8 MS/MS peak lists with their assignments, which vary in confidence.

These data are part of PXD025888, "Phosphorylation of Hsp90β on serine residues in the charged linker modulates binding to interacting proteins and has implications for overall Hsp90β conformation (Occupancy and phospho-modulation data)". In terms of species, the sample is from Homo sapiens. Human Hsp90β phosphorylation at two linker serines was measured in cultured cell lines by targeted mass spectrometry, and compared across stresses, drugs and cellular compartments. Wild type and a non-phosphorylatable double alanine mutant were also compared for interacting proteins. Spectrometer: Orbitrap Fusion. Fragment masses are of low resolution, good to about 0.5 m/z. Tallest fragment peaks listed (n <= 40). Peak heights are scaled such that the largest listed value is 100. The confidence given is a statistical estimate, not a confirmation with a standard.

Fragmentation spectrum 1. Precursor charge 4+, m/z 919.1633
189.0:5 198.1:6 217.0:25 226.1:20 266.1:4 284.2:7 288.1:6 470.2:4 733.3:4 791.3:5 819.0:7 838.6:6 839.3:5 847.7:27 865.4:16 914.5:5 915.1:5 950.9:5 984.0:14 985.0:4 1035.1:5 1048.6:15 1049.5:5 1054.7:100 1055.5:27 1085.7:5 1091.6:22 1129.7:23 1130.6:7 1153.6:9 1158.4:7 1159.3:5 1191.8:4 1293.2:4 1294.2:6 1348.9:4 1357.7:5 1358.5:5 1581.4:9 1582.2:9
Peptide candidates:
1. TDAPQPDVK[+8.0142]EEEEEK[+8.0142]EEEK[+8.0142]DK[+8.0142]GDEEEEGEEK[+8.0142] - 99%
Matched peaks: a2 (189.0); b2 (217.0); y2-H2O (266.1); y2 (284.2); b3 (288.1); y4 (470.2); y18^3+ (733.3); y7-H2O (839.3); y23^3+ (950.9); y24^3+ (984.0); y17^2+ (1035.1); y26-H2O^3+ (1048.6); y26^3+ (1054.7); y28^3+ (1129.7); y29^3+ (1153.6); y10 (1158.4); y10 iso1 (1159.3); y30^3+ (1191.8); y21^2+ (1293.2); y22^2+ (1357.7); y26^2+ (1581.4)

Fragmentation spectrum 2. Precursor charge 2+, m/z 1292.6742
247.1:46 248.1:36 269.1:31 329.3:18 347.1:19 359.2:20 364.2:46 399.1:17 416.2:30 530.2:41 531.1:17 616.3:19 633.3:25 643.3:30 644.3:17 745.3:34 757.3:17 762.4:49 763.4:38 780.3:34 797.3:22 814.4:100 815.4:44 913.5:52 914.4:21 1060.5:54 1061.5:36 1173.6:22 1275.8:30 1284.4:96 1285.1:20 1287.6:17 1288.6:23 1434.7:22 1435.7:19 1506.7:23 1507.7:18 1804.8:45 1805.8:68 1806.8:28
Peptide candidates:
1. QK[+8.0142]VEGTEPTTAFNLFVGNLNFNK[+8.0142] - 99%
Matched peaks: b2-H2O (247.1); y2 (269.1); b3-NH3 (347.1); b3 (364.2); y3-NH3 (399.1); y3 (416.2); y4 (530.2); y4 iso1 (531.1); b6-H2O (633.3); y5 (643.3); y6 (757.3); b7-H2O (762.4); b7 (780.3); y7-NH3 (797.3); y7 (814.4); y7 iso1 (815.4); y8 (913.5); y8 iso1 (914.4); y9 (1060.5); y9 iso1 (1061.5); y10 (1173.6); y11 (1287.6); y12 (1434.7); y12 iso1 (1435.7); b14-H2O (1506.7); b14-H2O iso1 (1507.7); y16 (1804.8)

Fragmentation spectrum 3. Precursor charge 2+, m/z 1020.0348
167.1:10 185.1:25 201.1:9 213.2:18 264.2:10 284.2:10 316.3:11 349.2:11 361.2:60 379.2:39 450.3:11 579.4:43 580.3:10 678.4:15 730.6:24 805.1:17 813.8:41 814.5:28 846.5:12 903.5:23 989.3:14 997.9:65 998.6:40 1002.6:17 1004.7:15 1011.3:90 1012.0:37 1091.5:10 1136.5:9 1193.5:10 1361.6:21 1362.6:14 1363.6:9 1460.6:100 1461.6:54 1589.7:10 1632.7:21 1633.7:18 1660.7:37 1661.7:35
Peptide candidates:
1. IVAER[+10.0083]PGTNSTGPAPMAPPR[+10.0083] - 99%
Matched peaks: y1-H2O (167.1); y1 or a2 (185.1); b2 (213.2); y2-H2O (264.2); b3 (284.2); y3-H2O (361.2); y3 (379.2); y4 (450.3); b5 (579.4); b5 iso1 (580.3); y6 (678.4); y16-H2O^2+ (805.1); y16^2+ (813.8); y8 (846.5); y9 (903.5); y10 (1004.7); prec-H2O^2+ (1011.3); y11 (1091.5); b11 (1136.5); b12 (1193.5); b14 (1361.6); b14 iso1 (1362.6); y15 (1460.6); y15 iso1 (1461.6); b17 (1660.7); b17 iso1 (1661.7)

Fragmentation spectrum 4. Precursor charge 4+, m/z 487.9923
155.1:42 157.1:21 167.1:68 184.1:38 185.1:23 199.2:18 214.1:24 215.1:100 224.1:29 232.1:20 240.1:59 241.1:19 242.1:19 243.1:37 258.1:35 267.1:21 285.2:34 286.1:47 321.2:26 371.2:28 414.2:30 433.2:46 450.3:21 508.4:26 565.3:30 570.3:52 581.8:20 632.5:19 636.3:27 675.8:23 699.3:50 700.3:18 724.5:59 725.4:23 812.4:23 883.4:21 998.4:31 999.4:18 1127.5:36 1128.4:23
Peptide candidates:
1. LEQMPSK[+8.0142]EDAIEHFMK[+8.0142] - 99%
Matched peaks: y1 (155.1); a2 (215.1); b2 (243.1); y2 (286.1); b3 (371.2); y3 (433.2); y4 (570.3); y10^2+ (632.5); y11^2+ (675.8); y5 (699.3); y5 iso1 (700.3); y12^2+ (724.5); y6 (812.4); y7 (883.4); y8 (998.4); y8 iso1 (999.4); y9 (1127.5); y9 iso1 (1128.4)

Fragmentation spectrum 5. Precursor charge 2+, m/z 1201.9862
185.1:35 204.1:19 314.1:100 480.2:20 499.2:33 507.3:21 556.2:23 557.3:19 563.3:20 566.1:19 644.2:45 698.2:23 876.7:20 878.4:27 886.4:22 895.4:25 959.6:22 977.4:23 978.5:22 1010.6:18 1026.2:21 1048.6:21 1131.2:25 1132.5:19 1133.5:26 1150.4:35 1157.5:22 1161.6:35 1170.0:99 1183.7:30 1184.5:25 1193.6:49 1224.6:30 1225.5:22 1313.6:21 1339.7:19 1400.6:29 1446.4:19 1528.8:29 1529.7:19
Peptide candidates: none found

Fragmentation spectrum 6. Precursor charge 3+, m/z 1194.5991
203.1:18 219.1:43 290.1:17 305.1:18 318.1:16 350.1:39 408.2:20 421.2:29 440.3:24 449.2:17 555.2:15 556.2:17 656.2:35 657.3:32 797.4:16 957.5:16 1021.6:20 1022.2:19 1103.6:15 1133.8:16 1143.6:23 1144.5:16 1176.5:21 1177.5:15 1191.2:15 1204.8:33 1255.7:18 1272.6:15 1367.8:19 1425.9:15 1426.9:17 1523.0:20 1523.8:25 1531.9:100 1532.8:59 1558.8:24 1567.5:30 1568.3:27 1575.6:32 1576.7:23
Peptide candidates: no confident match

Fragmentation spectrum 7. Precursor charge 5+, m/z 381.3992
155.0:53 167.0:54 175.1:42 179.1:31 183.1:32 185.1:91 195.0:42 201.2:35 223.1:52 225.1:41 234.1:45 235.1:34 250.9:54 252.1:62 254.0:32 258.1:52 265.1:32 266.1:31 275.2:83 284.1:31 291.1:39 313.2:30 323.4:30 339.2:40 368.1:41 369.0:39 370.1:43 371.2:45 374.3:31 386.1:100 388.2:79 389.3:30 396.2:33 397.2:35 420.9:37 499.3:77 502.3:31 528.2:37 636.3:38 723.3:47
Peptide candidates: unknown

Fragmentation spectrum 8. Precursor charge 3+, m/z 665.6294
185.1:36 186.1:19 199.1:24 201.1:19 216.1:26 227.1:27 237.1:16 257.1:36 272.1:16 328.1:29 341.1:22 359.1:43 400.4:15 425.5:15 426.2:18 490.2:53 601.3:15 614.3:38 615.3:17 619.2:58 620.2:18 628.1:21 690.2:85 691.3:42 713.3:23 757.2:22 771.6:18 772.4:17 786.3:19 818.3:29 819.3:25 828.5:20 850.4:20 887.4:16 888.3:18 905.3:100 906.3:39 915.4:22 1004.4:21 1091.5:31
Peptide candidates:
1. AANAAENDFSVSQAEMSSR[+10.0083] - 99%
Matched peaks: y1 (185.1); b3 (257.1); y2 (272.1); b4 (328.1); y3-H2O (341.1); y3 (359.1); y4 (490.2); a7 (614.3); y5 (619.2); y5 iso1 (620.2); y6 (690.2); y6 iso1 (691.3); b8 (757.2); y7 (818.3); y8-H2O (887.4); y8-NH3 (888.3); y8 (905.3); y8 iso1 (906.3); y9 (1004.4); y10 (1091.5)